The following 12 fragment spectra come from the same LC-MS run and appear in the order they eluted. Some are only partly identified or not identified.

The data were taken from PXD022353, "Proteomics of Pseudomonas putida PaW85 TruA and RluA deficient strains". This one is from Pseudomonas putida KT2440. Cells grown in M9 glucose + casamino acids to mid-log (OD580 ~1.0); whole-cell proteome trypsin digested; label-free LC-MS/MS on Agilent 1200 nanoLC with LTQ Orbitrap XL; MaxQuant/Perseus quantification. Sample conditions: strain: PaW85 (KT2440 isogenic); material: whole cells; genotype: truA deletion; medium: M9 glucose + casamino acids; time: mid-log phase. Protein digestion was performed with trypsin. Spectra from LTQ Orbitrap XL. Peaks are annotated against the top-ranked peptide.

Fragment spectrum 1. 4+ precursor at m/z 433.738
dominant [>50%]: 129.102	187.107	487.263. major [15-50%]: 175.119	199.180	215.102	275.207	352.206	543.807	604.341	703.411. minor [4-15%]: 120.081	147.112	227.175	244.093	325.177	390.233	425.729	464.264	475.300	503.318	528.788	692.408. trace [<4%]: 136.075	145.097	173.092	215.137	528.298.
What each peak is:
m/z 604.341: y5
m/z 199.180: a2
m/z 703.411: y6
m/z 175.119: y1
m/z 352.206: y6(2+)
m/z 475.300: y4
m/z 227.175: b2
m/z 528.788: y9-NH3(2+)
m/z 464.264: y8-H2O(2+)
m/z 528.298: y9-H2O(2+)
Suggested sequence: LIDQSTQEIVETAKR at M+1 (90%)
From protein: Small ribosomal subunit protein uS10 (rpsJ, Q88QN6)
Neutral mass: 1730.923 Da (M+1 peak)
Stretches of unproven order: D3-I9, T12-K14

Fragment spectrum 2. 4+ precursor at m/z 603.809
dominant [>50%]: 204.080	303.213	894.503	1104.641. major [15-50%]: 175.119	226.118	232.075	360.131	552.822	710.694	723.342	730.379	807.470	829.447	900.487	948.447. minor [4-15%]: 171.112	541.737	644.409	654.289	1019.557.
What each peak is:
m/z 894.503: y7
m/z 303.213: y2
m/z 1104.641: y9
m/z 204.080: a2
m/z 360.131: b3
m/z 232.075: b2
m/z 552.822: y9(2+)
m/z 226.118: internal-QP
m/z 175.119: y1
m/z 807.470: y6
m/z 654.289: b12(2+)
m/z 541.737: b10(2+)
m/z 644.409: y5
Suggested sequence: C[Carbamidomethyl]AQPARPEGDPQPLSYLLDKR at M+1 (60%) / C[Carbamidomethyl]AQAPRPEGDPQPLSYLLDKR at M+1 (25%)
The evidence is split between these peptides.
Neutral mass: 2411.207 Da (M+1 peak)

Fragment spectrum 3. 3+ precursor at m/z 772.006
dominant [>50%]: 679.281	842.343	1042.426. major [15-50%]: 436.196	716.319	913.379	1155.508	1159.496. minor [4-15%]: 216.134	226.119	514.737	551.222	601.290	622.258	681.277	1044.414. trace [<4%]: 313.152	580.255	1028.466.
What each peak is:
m/z 679.281: y6
m/z 842.343: y7
m/z 1042.426: y9
m/z 913.379: y8
m/z 436.196: y3
m/z 716.319: b7
m/z 1155.508: y10
m/z 1159.496: b11
m/z 622.258: y5
m/z 551.222: y4
m/z 226.119: internal-PQ
m/z 601.290: b6
m/z 216.134: b2
m/z 514.737: b10(2+)
m/z 1028.466: b10
m/z 580.255: b11(2+)
m/z 313.152: b3-NH3
Suggested sequence: SKNN[Deamidated]GVDPQSMIEAYGADTC[Carbamidomethyl]R (80%) / SKN[Deamidated]NGVDPQSMIEAYGADTC[Carbamidomethyl]R (15%)
Positional isomers that this scan does not fully resolve.
From protein: Leucine--tRNA ligase (leuS, Q88DN1)
Neutral mass: 2312.996 Da

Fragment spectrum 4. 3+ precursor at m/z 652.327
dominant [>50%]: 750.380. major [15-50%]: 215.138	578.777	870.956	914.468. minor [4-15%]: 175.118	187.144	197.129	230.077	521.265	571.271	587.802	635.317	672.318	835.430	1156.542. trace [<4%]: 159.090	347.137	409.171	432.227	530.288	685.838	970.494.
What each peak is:
m/z 215.138: a2
m/z 578.777: y11(2+)
m/z 1156.542: y11
m/z 635.317: y12(2+)
m/z 672.318: y6
m/z 521.265: y10(2+)
m/z 175.118: y1
m/z 571.271: y5
m/z 685.838: y13(2+)
m/z 970.494: y9
Suggested sequence: EIDNLTIN[Deamidated]AGQLTHAMGR (90%)
From protein: Outer-membrane porin E (oprE, Q88R99)
Neutral mass: 1953.959 Da
Stretches of unproven order: E1-L5, G10-L12, H14-G17

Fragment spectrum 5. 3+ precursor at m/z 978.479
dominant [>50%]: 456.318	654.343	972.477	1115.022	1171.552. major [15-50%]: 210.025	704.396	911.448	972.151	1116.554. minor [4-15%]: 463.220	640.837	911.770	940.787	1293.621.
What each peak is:
m/z 1115.022: y19(2+)
m/z 972.477: parent-NH3(3+)
m/z 654.343: y5
m/z 1171.552: y20(2+)
m/z 704.396: b6
m/z 972.151: parent-H2O(3+)
m/z 911.448: y7
m/z 463.220: b4
Suggested sequence: LSFDKLSSVFLSSTNHEEEQPC[Carbamidomethyl]HLK at M+1 (60%)
Neutral mass: 2932.415 Da (M+1 peak)

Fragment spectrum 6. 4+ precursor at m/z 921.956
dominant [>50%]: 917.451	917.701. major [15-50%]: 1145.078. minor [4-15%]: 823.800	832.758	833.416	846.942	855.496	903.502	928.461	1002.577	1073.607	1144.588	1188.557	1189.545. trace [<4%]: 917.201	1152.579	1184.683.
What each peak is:
m/z 917.701: parent-NH3(4+) isotope
m/z 917.451: parent-NH3(4+)
m/z 1188.557: b10
m/z 903.502: y7
m/z 928.461: y15(2+)
m/z 1144.588: y19(2+)
m/z 1073.607: y9
m/z 832.758: y21(3+)
m/z 846.942: y14(2+)
m/z 1002.577: y8
m/z 917.201: parent-H2O(4+)
Suggested sequence: QTQYVAREPDAHGFIDYPQQEHAVWNTLITR at M+1 (60%)
Neutral mass: 3683.795 Da (M+1 peak)

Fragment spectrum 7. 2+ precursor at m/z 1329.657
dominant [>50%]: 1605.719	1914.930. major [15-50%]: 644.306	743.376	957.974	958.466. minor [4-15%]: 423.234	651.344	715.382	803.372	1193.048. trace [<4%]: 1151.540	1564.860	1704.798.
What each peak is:
m/z 1914.930: y17
m/z 1605.719: y14
m/z 644.306: b7
m/z 743.376: b8
m/z 957.974: y17(2+)
m/z 803.372: y14(2+)
m/z 423.234: y3
m/z 715.382: a8
m/z 651.344: y5
m/z 1704.798: y15
m/z 1151.540: y10
Suggested sequence: ALMEAAGVPLVPGYHGEAQDLDTFR at M+1 (90%)
From protein: Biotin carboxylase (mccA, Q88FM2)
Neutral mass: 2657.299 Da (M+1 peak)
Stretches of unproven order: A1-G7, P9-L10, P12-H15, G16-D20, L21-D22, T23-R25

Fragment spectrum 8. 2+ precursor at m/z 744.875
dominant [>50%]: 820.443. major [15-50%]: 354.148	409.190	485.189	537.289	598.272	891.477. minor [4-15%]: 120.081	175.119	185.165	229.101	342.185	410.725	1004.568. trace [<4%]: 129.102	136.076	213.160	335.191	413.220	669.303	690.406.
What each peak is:
m/z 820.443: y7
m/z 485.189: b4
m/z 354.148: b3
m/z 891.477: y8
m/z 537.289: y4
m/z 598.272: b5
m/z 410.725: y7(2+)
m/z 342.185: internal-LPM
m/z 229.101: a2
m/z 1004.568: y9
m/z 175.119: y1
m/z 413.220: internal-PMLA
Suggested sequence: C[Pyro-carbamidomethyl]LPMLAPSVPHQR (70%)
Neutral mass: 1487.735 Da

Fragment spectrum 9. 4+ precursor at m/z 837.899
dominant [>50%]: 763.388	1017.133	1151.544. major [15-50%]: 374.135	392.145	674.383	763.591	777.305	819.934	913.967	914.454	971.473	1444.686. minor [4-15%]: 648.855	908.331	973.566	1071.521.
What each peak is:
m/z 1017.133: y26(3+)
m/z 763.388: y13(2+)
m/z 913.967: y16(2+)
m/z 777.305: internal-PPMC[Carbamidomethyl]QY
m/z 819.934: y14(2+)
m/z 971.473: y17(2+)
m/z 973.566: y9
m/z 648.855: y11(2+)
m/z 1071.521: y19(2+)
Suggested sequence: IAIPPMC[Carbamidomethyl]QYMAEDGMINDWHHVHLAGLAR at M+2 (85%)
From protein: XenA (xenA, Q88NF7)
Neutral mass: 3347.567 Da (M+2 peak)
Stretches of unproven order: I1-I3, P4-M10, A11-E12, G14-M15, N17-D18, W19-H20, H21-R29

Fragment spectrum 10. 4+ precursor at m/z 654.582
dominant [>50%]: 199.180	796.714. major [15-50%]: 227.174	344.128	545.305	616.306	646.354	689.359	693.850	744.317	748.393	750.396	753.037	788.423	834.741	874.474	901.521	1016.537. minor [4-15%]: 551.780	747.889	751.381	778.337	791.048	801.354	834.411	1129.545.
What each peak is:
m/z 199.180: a2
m/z 796.714: y21(3+)
m/z 753.037: y20(3+)
m/z 227.174: b2
m/z 689.359: y6
m/z 1016.537: y9
m/z 788.423: y7
m/z 901.521: y8
m/z 834.741: y22(3+) isotope
m/z 834.411: y22(3+)
Suggested sequence: ILMGLNDSNREAFHDLVNALERS at M+1 (85%)
From protein: Anti-anti-sigma factor (PP_2166, Q88KX3)
Neutral mass: 2614.299 Da (M+1 peak)
Stretches of unproven order: G4-H14, N18-S23

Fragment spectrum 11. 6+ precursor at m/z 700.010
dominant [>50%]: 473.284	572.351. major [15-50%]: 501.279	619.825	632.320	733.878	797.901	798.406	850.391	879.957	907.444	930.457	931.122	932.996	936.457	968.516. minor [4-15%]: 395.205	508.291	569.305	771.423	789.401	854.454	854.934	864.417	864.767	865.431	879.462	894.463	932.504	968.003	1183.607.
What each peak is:
m/z 798.406: y14(2+) isotope
m/z 619.825: y11(2+)
m/z 733.878: y13(2+)
m/z 797.901: y14(2+)
m/z 968.003: y18(2+)
m/z 932.504: y17(2+)
m/z 894.463: y8
m/z 854.454: y15(2+)
m/z 569.305: y10(2+)
m/z 789.401: y14-NH3(2+)
m/z 508.291: y4
m/z 395.205: y3
Suggested sequence: LTQDSPGASRDTDYGYAYGLQAGVIQDITDKASVELGYR at M+1 (85%)
From protein: Outer membrane protein H1 (oprH, Q88NM2)
Neutral mass: 4194.016 Da (M+1 peak)
Stretches of unproven order: L1-Q21, G23-V24, D27-I28, D30-K31, A32-E35, G37-R39

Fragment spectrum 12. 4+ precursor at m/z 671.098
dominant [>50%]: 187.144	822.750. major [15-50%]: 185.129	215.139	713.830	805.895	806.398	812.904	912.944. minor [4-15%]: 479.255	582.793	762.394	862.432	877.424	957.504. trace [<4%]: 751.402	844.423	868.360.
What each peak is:
m/z 187.144: a2
m/z 822.750: y20(3+)
m/z 806.398: y13(2+) isotope
m/z 805.895: y13(2+)
m/z 215.139: b2
m/z 185.129: internal-IA
m/z 713.830: y11(2+)
m/z 479.255: y4
m/z 582.793: y9(2+)
m/z 957.504: b8
m/z 862.432: y14(2+)
m/z 844.423: b7
Suggested sequence: TLTDREQLIALFDLWDRDFGQK at M+1 (90%)
From protein: Uncharacterized protein (PP_5526, A0A140FW80)
Neutral mass: 2680.363 Da (M+1 peak)
Stretches of unproven order: T1-L2, T3-Q7, A10-L11, F12-D13, L14-D18, F19-K22